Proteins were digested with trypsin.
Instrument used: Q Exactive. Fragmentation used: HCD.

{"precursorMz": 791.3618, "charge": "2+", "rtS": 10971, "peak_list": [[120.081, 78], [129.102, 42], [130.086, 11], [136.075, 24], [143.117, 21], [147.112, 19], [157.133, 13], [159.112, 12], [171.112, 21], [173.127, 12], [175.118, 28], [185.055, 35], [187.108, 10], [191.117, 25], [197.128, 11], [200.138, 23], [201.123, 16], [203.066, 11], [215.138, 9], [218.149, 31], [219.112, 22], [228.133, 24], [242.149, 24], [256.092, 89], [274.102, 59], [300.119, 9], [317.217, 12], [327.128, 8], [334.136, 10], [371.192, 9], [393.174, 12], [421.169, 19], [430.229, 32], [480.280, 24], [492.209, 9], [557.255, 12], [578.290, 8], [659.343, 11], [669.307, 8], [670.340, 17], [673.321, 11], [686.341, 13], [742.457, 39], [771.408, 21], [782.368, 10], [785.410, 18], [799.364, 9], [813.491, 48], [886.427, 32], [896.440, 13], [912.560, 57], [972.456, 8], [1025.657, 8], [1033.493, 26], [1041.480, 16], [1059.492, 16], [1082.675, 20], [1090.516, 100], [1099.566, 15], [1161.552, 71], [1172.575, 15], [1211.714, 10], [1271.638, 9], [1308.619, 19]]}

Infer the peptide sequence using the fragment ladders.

The precursor, m/z 791.3618 with charge state 2+, has neutral mass 1580.709 Da.

Beginning at water plus a proton (19.018), read the y ions from the C-terminus:
y1 147.112: +128.094 = K
y2 218.149: +71.037 = A
y3 317.217: +99.068 = V
y4 480.280: +163.063 = Y
y 886.427: +406.147 = an open gap
y 1033.493: +147.066 = F
y 1090.516: +57.023 = G
y 1161.552: +71.036 = A
y 1308.619: +147.067 = F
Remainder from the last y ion to MH+: 273.10 = a gap, perhaps C(+57.02) + L/I, or S + W

The b series is read from the N-terminus and starts from a proton (1.007):
b2 203.066: +202.059 = a gap, perhaps A + M, or D + S
b3 274.102: +71.036 = A
b4 421.169: +147.067 = F
b5 492.209: +71.040 = A

From these steps alone: {202.059}AFAGF{406.147}YVAK.

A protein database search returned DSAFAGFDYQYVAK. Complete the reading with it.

202.059 Da is DS, whose residues add up to 202.059.
406.147 Da is DYQ, whose residues add up to 406.149.
Calculated mass 1580.715 Da; observed 1580.709 Da.

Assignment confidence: firm
Peak annotations:
147.112  y1
218.149  y2
317.217  y3
480.280  y4
886.427  y7
1033.493  y8
1090.516  y9
1161.552  y10
1308.619  y11
203.066  b2
274.102  b3
421.169  b4
492.209  b5
129.102  y1-H2O
130.086  y1-NH3
200.138  y2-H2O
201.123  y2-NH3
185.055  b2-H2O
256.092  b3-H2O
393.174  a4
143.117  VA-CO internal
171.112  VA internal
191.117  AF-CO internal
219.112  AF internal
120.081  Imm-F
136.075  Imm-Y